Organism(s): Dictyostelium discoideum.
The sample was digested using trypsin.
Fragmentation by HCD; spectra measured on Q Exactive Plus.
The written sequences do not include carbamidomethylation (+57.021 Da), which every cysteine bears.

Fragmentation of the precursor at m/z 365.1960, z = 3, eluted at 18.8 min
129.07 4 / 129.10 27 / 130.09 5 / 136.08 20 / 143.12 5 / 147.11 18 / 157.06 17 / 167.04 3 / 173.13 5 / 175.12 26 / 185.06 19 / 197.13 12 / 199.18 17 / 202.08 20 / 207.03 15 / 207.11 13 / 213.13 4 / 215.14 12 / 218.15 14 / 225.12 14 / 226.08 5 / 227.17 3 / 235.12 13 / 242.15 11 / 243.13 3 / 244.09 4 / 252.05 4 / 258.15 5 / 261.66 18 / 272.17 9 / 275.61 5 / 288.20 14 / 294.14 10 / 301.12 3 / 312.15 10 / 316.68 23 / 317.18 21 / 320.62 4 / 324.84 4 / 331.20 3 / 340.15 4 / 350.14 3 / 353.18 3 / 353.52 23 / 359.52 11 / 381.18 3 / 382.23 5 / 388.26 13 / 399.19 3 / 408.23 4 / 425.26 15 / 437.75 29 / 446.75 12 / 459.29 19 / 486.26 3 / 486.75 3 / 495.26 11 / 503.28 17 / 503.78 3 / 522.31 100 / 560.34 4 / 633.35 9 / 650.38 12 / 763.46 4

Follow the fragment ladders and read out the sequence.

The precursor at m/z 365.1960, charge 3+, has a neutral mass of 1092.566 Da.

y ladder, starting at 19.018 for water plus a proton, read from the C-terminus:
y1 175.12: +156.10 = R
y2 288.20: +113.08 = L/I
y3 425.26: +137.06 = H
y4 522.31: +97.05 = P
y5 650.38: +128.07 = Q
y6 763.46: +113.08 = L/I
MH+ - last y ion: 330.11 = unidentified residues

So far the sequence reads [330.11]LQPHLR, with masses in place of the unread parts. L = Leu or Ile.

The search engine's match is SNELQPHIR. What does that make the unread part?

Gap 330.11 -> SNE (330.118)
Its calculated mass is 1092.568 Da, and the precursor gives 1092.566.

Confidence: secure
Fragment matches:
* 175.12 = y1
* 185.06 = b2-17
* 202.08 = b2
* 213.13 = y3^2+
* 215.14 = internal-EL-28
* 225.12 = internal-EL-18
* 226.08 = internal-NE-18
* 235.12 = internal-PH
* 242.15 = internal-LQ
* 243.13 = internal-EL
* 244.09 = internal-NE
* 261.66 = y4^2+
* 288.20 = y2
* 317.18 = y5-17^2+
* 359.52 = precursor-17^3+
* 382.23 = y6^2+
* 408.23 = y3-17
* 425.26 = y3
* 437.75 = y7-18^2+
* 446.75 = y7^2+
* 495.26 = y8-17^2+
* 503.78 = y8^2+
* 522.31 = y4
* 633.35 = y5-17
* 650.38 = y5
* 763.46 = y6